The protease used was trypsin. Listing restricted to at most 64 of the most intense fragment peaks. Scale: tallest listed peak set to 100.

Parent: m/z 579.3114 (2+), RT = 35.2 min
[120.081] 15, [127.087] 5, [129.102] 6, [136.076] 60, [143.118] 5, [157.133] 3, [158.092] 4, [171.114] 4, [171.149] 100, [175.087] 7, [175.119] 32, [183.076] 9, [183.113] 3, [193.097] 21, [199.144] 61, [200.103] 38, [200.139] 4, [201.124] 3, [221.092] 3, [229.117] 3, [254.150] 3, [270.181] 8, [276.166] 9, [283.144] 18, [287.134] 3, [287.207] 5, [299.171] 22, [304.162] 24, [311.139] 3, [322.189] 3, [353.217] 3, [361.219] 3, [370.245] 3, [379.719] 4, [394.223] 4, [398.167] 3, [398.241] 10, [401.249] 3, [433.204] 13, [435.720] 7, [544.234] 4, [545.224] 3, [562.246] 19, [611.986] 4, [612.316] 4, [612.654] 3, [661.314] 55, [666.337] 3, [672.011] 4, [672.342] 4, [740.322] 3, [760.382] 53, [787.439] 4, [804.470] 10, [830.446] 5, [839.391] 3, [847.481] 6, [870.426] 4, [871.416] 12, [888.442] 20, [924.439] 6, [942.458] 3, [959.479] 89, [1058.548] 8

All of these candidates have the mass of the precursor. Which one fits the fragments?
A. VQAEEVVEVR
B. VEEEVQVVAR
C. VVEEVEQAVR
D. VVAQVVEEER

VVAQVVEEER, candidate D. Count of matched b and y ions: 3 for A, 3 for B, 5 for C and 12 for D.

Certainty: 0.99
Assigned peaks: internal VA-CO (143.12) | y1-NH3 (158.09) | internal VA (171.11) | a2 (171.15) | y1 (175.12) | b2 (199.14) | internal AQ (200.10) | internal VE-CO (201.12) | internal VE (229.12) | b3 (270.18) | y2-NH3 (287.13) | internal VAQ (299.17) | y2 (304.16) | a4 (370.25) | b4 (398.24) | y3 (433.20) | y7-H2O 2+ (435.72) | y4-H2O (544.23) | y4-NH3 (545.22) | y4 (562.25) | y5 (661.31) | y6 (760.38) | y7-H2O (870.43) | y7-NH3 (871.42) | y7 (888.44) | y8-NH3 (942.46) | y8 (959.48) | y9 (1058.55)